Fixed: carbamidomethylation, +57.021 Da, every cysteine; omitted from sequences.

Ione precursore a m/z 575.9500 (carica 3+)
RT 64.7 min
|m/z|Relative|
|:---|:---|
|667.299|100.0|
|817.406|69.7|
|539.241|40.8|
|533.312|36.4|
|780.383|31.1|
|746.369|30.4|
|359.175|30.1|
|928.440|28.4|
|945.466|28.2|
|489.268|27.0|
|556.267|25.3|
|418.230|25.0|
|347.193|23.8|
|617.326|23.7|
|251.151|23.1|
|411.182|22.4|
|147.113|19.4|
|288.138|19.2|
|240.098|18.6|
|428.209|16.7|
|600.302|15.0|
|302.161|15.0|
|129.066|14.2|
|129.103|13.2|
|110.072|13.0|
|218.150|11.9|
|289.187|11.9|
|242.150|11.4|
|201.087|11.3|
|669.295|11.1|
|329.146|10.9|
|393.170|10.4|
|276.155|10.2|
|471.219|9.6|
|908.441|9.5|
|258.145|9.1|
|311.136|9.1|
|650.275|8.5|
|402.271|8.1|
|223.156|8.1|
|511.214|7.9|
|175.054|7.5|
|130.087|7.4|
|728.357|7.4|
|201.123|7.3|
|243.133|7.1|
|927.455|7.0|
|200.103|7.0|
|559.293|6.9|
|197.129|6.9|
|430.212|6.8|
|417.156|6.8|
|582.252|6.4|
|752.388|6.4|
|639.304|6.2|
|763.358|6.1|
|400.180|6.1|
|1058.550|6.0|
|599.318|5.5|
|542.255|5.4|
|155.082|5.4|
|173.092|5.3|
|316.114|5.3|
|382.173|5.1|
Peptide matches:
1. HLCQQLQAEQAAAEK isolated at M+1 | 90%
Modifications: only the fixed ones; Calculated monoisotopic mass: 1723.8312 Da; Intensity explained: 69%; Neutral mass: 1724.828 Da (M+1 peak)
Identified fragments:
147.113,y1
276.155,y2
347.193,y3
418.230,y4
489.268,y5
617.326,y6
746.369,y7
817.406,y8
945.466,y9
1058.550,y10
251.151,b2
411.182,b3
539.241,b4
667.299,b5
780.383,b6
908.441,b7
129.103,y1-H2O
130.087,y1-NH3
258.145,y2-H2O
599.318,y6-H2O
600.302,y6-NH3
728.357,y7-H2O
927.455,y9-H2O
928.440,y9-NH3
393.170,b3-H2O
650.275,b5-NH3
763.358,b6-NH3
223.156,a2
639.304,a5
752.388,a6
173.092,internal AE-CO
200.103,internal QA
201.087,internal AE
242.150,internal QL
311.136,internal QAE-H2O
329.146,internal QAE
417.156,internal CQQ
110.072,imm H

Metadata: The sample is from Homo sapiens. Recorded for this sample: strain: HEK293T; material: cells; method: Q Exactive, data-dependent MS/MS. Protein digestion was performed with trypsin. The peptide ions were fragmented by HCD.